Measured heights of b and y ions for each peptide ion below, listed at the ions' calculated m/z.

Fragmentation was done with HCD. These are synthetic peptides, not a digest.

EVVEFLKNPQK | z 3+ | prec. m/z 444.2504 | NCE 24
147.113 = 3 "y1"
186.616 = 2 "y3 2+"
229.118 = 13 "b2"
307.685 = 4 "y5 2+"
364.227 = 7 "y6 2+"
372.224 = 6 "y3"
437.761 = 41 "y7 2+"
486.267 = 7 "y4"
502.282 = 80 "y8 2+"
551.816 = 100 "y9 2+"
601.351 = 3 "y10 2+"
614.362 = 5 "y5"
727.446 = 3 "y6"
874.515 = 3 "y7"

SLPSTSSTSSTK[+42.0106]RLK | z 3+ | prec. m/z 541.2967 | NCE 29
147.113 = 7 "y1"
201.123 = 9 "b2"
525.301 = 3 "y9 2+"
568.817 = 8 "y10 2+"
586.404 = 1 "y4"
619.341 = 23 "y11 2+"
662.857 = 37 "y12 2+"
711.383 = 100 "y13 2+"
774.483 = 3 "y6"
861.515 = 3 "y7"
962.563 = 2 "y8"
1049.595 = 1 "y9"
1136.627 = 2 "y10"

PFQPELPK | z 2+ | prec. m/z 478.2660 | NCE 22
147.113 = 19 "y1"
244.166 = 44 "y2"
245.128 = 50 "b2"
357.250 = 11 "y3"
373.187 = 74 "b3"
583.345 = 100 "y5"
599.282 = 9 "b5"
711.404 = 48 "y6"
712.366 = 39 "b6"
809.419 = 13 "b7"
858.472 = 29 "y7"

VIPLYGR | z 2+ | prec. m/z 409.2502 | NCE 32
175.119 = 6 "y1"
213.160 = 9 "b2"
232.140 = 4 "y2"
303.174 = 44 "y5 2+"
395.204 = 54 "y3"
508.288 = 42 "y4"
605.341 = 100 "y5"

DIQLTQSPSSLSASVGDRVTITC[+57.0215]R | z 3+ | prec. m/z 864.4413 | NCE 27
175.119 = 6 "y1"
229.118 = 18 "b2"
357.177 = 56 "b3"
470.261 = 15 "b4"
571.309 = 12 "b5"
711.362 = 9 "y13 2+"
786.399 = 6 "b7"
903.462 = 94 "y17 2+"
946.978 = 76 "y18 2+"
1011.008 = 62 "y19 2+"
1061.531 = 100 "y20 2+"
1118.073 = 59 "y21 2+"
1182.103 = 9 "y22 2+"
1263.647 = 9 "y11"

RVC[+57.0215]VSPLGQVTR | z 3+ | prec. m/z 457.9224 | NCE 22
175.119 = 2 "y1"
208.607 = 3 "b3 2+"
252.150 = 2 "y4 2+"
258.142 = 5 "b4 2+"
276.167 = 9 "y2"
280.661 = 6 "y5 2+"
301.658 = 51 "b5 2+"
350.184 = 16 "b6 2+"
375.235 = 20 "y3"
385.730 = 75 "y7 2+"
406.726 = 6 "b7 2+"
416.207 = 13 "b3"
429.246 = 8 "y8 2+"
435.237 = 5 "b8 2+"
499.266 = 2 "b9 2+"
503.294 = 17 "y4"
515.276 = 30 "b4"
560.315 = 100 "y5"
602.308 = 69 "b5"
673.399 = 18 "y6"
770.452 = 50 "y7"
812.445 = 10 "b7"
857.484 = 3 "y8"
869.466 = 3 "b8"
997.525 = 2 "b9"

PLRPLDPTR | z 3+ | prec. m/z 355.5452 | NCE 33
175.119 = 29 "y1"
184.126 = 2 "b3 2+"
187.113 = 5 "y3 2+"
211.144 = 5 "b2"
232.653 = 3 "b4 2+"
276.167 = 9 "y2"
289.195 = 1 "b5 2+"
346.708 = 5 "b6 2+"
349.695 = 3 "y6 2+"
367.245 = 6 "b3"
373.219 = 100 "y3"
395.235 = 1 "b7 2+"
427.746 = 9 "y7 2+"
484.288 = 31 "y8 2+"
488.246 = 5 "y4"
577.382 = 2 "b5"
601.330 = 2 "y5"
692.409 = 5 "b6"
698.383 = 17 "y6"